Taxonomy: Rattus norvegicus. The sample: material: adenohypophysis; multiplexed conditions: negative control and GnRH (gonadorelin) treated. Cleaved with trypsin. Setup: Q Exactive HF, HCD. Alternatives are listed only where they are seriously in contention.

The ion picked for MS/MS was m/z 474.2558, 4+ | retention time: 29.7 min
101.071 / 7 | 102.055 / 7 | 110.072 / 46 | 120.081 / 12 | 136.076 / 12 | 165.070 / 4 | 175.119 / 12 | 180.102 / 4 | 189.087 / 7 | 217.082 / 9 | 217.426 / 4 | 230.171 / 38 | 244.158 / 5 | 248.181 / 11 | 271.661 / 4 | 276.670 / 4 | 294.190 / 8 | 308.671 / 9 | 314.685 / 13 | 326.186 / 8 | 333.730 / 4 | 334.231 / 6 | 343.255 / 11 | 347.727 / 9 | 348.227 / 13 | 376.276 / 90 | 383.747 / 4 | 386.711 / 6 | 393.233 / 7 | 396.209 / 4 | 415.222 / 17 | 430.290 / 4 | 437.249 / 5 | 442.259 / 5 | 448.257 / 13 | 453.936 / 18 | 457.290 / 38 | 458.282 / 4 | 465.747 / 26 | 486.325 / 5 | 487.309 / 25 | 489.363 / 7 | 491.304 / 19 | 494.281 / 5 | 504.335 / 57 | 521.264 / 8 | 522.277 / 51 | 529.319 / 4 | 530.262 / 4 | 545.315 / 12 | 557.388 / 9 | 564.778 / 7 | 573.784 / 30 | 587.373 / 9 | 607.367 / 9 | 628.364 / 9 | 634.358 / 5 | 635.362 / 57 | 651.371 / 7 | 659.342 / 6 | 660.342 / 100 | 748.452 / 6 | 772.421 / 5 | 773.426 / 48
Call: (tmt)-YELISETGGSHDK(tmt) (firm)
Mods: a TMT 6/10/11-plex tag on the N-terminus and a TMT 6/10/11-plex tag on K13; Molecular formula: C77[13C]8H134N18[15N]2O28; Precursor mass error: +2.9 ppm; Intensity explained: 48%; Backbone bonds with an ion: 10 of 12; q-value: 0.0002; Neutral mass: 1892.994 Da; Stretches of unproven order: S5-E6, G9-S10
Annotated peaks:
376.276,y1
635.362,b3
522.277,b2
110.072,imm. H
230.171,cleaved tag
573.784,y9 2+
465.747,y7 2+
491.304,y2
415.222,y6 2+
314.685,y3 2+
136.076,imm. Y
607.367,a3
628.364,y3
217.082,int SE
521.264,y8-H2O 2+
102.055,imm. E
189.087,int SE-CO
393.233,b1
564.778,y9-H2O 2+
748.452,b4
386.711,y5 2+
494.281,a2
772.421,y5